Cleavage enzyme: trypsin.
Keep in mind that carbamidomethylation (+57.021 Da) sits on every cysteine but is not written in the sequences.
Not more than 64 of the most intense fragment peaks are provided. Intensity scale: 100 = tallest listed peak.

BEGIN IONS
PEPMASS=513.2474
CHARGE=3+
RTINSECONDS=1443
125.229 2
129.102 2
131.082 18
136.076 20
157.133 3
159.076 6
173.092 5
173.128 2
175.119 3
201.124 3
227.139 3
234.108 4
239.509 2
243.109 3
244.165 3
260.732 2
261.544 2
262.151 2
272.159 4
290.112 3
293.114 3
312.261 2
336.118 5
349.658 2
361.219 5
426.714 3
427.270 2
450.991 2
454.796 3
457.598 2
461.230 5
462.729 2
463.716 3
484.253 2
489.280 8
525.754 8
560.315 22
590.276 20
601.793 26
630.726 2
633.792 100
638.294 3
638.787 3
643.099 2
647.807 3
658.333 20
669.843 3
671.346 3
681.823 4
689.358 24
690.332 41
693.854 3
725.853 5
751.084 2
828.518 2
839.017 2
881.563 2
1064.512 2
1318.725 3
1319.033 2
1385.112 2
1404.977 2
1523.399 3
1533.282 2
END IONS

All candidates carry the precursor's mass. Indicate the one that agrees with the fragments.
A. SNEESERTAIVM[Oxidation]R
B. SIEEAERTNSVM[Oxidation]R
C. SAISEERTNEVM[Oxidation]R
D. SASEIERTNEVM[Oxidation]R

C, SAISEERTNEVM[Oxidation]R. Matched b and y ion counts: 2 for A, 3 for B, 9 for C and 6 for D.

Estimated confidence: almost certain, 99%
Fragment matches: 175.119 is y1, 461.230 is y7 2+, 525.754 is y8 2+, 590.276 is y9 2+, 633.792 is y10 2+, 690.332 is y11 2+, 725.853 is y12 2+, 159.076 is b2, 272.159 is b3, 601.793 is y10-CH4SO 2+, 658.333 is y11-CH4SO 2+, 681.823 is y11-NH3 2+, 693.854 is y12-CH4SO 2+, 131.082 is a2, 244.165 is a3, 173.128 is int. IS-CO, 201.124 is int. IS